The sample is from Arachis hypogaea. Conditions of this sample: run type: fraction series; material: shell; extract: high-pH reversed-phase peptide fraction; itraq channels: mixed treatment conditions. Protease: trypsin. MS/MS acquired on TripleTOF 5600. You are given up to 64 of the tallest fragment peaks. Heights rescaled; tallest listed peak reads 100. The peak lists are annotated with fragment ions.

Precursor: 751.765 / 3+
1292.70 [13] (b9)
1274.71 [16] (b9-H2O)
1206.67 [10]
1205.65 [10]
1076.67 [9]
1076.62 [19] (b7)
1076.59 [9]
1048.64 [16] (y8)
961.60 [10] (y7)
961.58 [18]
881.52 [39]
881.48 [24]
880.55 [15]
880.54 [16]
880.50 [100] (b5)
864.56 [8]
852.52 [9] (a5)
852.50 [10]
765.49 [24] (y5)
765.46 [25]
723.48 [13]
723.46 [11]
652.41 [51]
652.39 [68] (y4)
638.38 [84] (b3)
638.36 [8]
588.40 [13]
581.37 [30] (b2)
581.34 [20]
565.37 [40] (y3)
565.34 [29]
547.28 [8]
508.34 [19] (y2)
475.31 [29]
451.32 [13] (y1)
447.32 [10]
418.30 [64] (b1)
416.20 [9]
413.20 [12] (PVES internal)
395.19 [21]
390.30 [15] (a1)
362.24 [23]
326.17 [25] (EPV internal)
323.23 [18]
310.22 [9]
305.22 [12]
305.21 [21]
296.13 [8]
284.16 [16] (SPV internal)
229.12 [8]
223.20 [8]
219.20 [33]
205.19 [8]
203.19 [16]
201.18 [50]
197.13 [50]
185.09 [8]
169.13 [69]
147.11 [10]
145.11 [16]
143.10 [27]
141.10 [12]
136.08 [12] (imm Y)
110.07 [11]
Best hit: (+304.21)-LYGIEPVESPVLSGGK(+304.21)
Reliability: near certain, 99%
Chemical formula: C89[13C]14H169N23[15N]2O30; Bond coverage: 12 of 15; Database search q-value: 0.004; Observed mass: 2252.273 Da; Stretches of unproven order: I4-E5, P6-V7, P10-V11